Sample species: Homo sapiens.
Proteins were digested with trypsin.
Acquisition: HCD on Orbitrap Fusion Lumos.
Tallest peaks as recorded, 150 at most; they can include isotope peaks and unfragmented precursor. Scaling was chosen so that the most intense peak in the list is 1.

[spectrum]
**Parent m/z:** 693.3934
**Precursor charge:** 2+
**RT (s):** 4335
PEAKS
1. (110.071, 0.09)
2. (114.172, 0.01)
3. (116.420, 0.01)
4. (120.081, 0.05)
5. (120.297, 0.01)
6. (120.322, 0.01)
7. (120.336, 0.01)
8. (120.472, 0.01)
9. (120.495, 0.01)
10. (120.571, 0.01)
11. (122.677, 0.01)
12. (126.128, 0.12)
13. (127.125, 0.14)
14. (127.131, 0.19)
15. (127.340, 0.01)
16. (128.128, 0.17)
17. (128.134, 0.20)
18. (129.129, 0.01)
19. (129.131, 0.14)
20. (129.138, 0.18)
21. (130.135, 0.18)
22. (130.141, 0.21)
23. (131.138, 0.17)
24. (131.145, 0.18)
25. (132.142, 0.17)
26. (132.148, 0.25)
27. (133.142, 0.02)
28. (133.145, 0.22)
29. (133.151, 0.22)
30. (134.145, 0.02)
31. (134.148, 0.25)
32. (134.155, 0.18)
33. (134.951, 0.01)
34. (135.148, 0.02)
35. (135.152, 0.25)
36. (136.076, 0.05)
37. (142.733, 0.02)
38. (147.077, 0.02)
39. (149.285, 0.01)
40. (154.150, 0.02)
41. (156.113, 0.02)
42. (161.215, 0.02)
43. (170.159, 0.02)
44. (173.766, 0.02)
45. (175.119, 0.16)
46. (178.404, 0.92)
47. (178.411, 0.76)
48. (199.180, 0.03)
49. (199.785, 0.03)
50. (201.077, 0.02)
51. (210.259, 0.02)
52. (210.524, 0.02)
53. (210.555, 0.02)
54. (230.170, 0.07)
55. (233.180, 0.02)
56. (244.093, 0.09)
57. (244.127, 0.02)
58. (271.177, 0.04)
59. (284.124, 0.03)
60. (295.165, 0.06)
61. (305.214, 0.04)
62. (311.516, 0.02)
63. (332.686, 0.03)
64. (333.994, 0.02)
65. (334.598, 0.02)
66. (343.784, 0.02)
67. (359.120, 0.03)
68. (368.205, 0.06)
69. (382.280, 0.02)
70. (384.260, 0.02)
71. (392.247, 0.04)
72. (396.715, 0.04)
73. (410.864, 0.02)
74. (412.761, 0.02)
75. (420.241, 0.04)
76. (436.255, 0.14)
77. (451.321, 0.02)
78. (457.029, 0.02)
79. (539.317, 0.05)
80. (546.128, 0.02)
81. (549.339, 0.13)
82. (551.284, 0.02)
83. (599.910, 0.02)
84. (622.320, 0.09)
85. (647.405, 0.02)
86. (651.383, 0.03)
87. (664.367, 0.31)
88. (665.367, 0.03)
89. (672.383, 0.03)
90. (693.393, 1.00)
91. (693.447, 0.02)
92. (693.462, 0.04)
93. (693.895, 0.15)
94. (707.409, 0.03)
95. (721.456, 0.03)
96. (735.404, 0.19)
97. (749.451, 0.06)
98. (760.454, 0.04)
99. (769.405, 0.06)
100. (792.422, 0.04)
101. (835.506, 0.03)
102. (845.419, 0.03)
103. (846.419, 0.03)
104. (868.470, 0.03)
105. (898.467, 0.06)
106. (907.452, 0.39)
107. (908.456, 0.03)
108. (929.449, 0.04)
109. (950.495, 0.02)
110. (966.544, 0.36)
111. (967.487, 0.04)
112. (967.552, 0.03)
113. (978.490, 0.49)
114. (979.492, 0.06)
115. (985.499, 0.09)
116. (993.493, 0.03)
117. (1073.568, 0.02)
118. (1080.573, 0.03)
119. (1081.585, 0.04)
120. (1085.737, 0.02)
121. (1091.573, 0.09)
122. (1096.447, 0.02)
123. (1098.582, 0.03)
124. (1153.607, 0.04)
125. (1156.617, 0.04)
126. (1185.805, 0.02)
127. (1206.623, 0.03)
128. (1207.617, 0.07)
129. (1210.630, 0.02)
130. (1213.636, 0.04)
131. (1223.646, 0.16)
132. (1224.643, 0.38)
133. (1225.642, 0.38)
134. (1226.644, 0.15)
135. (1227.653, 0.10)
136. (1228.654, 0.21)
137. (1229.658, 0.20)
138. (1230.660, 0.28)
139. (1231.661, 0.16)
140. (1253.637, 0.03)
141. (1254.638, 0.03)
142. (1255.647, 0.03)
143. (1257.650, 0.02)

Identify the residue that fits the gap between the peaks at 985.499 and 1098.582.
The difference is 113.083, which corresponds to leucine or isoleucine (L/I), residue mass 113.084.

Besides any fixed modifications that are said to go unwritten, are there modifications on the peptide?
Yes, the peptide carries a TMTpro tag on the N-terminus.

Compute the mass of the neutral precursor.
Result 1384.772 Da; calc: (m/z − 1.00728) × 2.

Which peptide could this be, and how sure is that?
(+304.21)-DMALYSLLR - near certain

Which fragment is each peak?
- reporter ion, 126.128
- reporter ion, 127.125
- reporter ion, 127.131
- reporter ion, 128.128
- reporter ion, 128.134
- reporter ion, 129.129
- reporter ion, 129.131
- reporter ion, 129.138
- reporter ion, 130.135
- reporter ion, 130.141
- reporter ion, 131.138
- reporter ion, 131.145
- reporter ion, 132.142
- reporter ion, 132.148
- reporter ion, 133.142
- reporter ion, 133.145
- reporter ion, 133.151
- reporter ion, 134.145
- reporter ion, 134.148
- reporter ion, 134.155
- reporter ion, 135.148
- reporter ion, 135.152
- immonium Y, 136.076
- y1, 175.119
- y2-NH3, 271.177
- whole tag, 305.214
- y3-NH3, 384.260
- a1, 392.247
- b1, 420.241
- b2, 551.284
- b3, 622.320
- y5, 651.383
- precursor++, 693.393
- precursor++ isotope, 693.895
- a4, 707.409
- b4, 735.404
- y7, 835.506
- b5, 898.467
- y8, 966.544
- b6-H2O, 967.487
- y8 isotope, 967.552
- b6, 985.499
- b7-H2O, 1080.573
- b7, 1098.582